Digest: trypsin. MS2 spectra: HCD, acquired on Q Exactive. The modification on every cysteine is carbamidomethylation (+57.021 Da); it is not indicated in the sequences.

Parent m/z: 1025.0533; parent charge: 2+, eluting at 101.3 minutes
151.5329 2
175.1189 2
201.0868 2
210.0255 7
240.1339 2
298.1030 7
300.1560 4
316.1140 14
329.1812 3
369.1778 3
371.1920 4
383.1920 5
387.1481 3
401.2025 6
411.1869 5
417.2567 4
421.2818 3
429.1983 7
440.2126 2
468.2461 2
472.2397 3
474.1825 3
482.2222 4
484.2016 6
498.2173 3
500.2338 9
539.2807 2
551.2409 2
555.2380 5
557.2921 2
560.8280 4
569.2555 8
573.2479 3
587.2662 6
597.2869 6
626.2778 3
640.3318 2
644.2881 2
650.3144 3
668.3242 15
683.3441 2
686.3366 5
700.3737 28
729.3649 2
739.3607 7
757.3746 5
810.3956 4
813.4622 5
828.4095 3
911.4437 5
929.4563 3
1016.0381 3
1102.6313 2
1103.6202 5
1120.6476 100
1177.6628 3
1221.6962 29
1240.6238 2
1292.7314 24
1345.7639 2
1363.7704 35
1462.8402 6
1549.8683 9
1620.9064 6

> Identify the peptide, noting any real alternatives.
EADIASVAATPPLLPGEKNR, 99%

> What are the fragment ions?
y10 at 1120.6476, y13 at 1363.7704, y11 at 1221.6962, y6 at 700.3737, y12 at 1292.7314, b7-18 at 668.3242, b3 at 316.1140, b5 at 500.2338, y15 at 1549.8683, b6-18 at 569.2555, b3-18 at 298.1030, b8-18 at 739.3607, b4 at 429.1983, y16 at 1620.9064, b6 at 587.2662, y14 at 1462.8402, a4 at 401.2025, b8 at 757.3746, b4-18 at 411.1869, b10-18 at 911.4437, y7 at 813.4622, y10-17 at 1103.6202, b7 at 686.3366, y3 at 417.2567, internal-ADI at 300.1560, b5-18 at 482.2222, internal-ADIA at 371.1920, y10(2+) at 560.8280, b9-18 at 810.3956, internal-PPLL at 421.2818, a5 at 472.2397, b9 at 828.4095, b10 at 929.4563, internal-ASVA at 329.1812, p-18(2+) at 1016.0381, y1 at 175.1189, b2 at 201.0868, y6-17 at 683.3441, y10-18 at 1102.6313, y13-18 at 1345.7639

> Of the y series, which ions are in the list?
y1, y3, y6, y7, y10, y11, y12, y13, y14, y15 and y16.

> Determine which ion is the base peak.
The signal at m/z 1120.6476 is annotated y10: the last 10 residues (PPLLPGEKNR), charge 1+.

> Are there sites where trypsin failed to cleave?
Missed after K18; count 1.

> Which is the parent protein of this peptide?
Treble clef zinc finger domain-containing protein (LtaPh_3431800, A0A640KTN6, Leishmania tarentolae), residues 181 to 200.